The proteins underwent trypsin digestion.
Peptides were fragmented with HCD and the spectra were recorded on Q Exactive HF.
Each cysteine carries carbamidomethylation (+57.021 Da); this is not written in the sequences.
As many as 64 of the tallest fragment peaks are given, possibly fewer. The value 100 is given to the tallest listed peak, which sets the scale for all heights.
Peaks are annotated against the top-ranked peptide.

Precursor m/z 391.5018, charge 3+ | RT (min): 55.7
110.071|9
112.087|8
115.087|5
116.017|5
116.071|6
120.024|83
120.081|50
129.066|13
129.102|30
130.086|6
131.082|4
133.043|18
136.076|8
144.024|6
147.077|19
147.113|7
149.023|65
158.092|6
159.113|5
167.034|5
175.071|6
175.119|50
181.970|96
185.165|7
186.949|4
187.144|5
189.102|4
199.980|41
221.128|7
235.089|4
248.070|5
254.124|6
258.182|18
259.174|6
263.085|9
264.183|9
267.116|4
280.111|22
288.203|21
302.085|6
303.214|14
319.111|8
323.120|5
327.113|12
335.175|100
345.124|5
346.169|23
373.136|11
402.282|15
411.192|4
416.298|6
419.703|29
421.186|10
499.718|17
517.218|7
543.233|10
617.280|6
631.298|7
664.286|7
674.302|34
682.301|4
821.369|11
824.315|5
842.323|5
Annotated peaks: y1 (175.119) | immonium F (120.081) | y6-NH3 (674.302) | y7++ (419.703) | y6++ (346.169) | a2 (147.077) | immonium C(cam) (133.043) | y8++ (499.718) | y7-NH3 (821.369) | y9++ (543.233) | y3 (421.186) | immonium R-NH3 (112.087) | y5-NH3 (617.280) | b2 (175.071) | y1-NH3 (158.092) | y7-NH3++ (411.192)
Top candidate: SSCFGGRMDR [0.99]
PTMs: only the fixed ones
Mass error: -2.3 ppm
Matched intensity: 29%
Bonds covered: 6 of 9
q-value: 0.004
Protein: Natriuretic peptides A (NPPA, P01160)
Position in protein: 128-137
Species: Homo sapiens
Precursor neutral mass: 1171.484 Da
Order not shown by the fragments: G5-R7, M8-D9